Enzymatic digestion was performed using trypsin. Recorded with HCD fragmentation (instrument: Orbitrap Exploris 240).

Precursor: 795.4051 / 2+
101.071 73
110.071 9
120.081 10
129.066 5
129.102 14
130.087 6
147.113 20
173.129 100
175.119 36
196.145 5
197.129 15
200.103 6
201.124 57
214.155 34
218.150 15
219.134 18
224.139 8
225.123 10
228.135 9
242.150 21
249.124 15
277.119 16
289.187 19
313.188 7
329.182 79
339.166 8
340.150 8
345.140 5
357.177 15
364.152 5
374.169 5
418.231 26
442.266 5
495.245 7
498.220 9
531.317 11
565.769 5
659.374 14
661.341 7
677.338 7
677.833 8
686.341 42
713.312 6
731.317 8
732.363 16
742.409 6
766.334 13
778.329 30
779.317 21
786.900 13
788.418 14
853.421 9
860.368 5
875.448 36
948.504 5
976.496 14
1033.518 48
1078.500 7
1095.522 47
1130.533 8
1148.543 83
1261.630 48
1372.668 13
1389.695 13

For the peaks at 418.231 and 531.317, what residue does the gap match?
The separation is 113.086, consistent with leucine or isoleucine (L/I) at residue mass 113.084.

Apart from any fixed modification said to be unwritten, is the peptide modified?
None.

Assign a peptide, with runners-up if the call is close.
1. TVQIDGSTEQIEAAK, 98%

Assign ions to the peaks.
{"147.113": "y1", "218.150": "y2", "289.187": "y3", "418.231": "y4", "531.317": "y5", "659.374": "y6", "788.418": "y7", "976.496": "y9", "1033.518": "y10", "1148.543": "y11", "1261.630": "y12", "1389.695": "y13", "201.124": "b2", "329.182": "b3", "442.266": "b4", "1372.668": "b13", "129.102": "y1-H2O", "130.087": "y1-NH3", "1130.533": "y11-H2O", "565.769": "y11-H2O++", "686.341": "y13-H2O++", "173.129": "a2", "786.900": "parent-NH3++", "214.155": "internal QI-CO", "228.135": "internal VQ", "242.150": "internal QI", "357.177": "internal QID", "101.071": "imm Q"}

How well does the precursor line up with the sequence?
The theoretical m/z is 795.4045, which gives an error of +0.8 ppm.

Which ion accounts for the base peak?
Peak m/z 173.129 -> a2: the first 2 residues (TV), charge 1+, minus CO.

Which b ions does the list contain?
b2, b3, b4 and b13.

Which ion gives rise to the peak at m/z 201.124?
That peak, m/z 201.124, is b2: the first 2 residues (TV), charge 1+.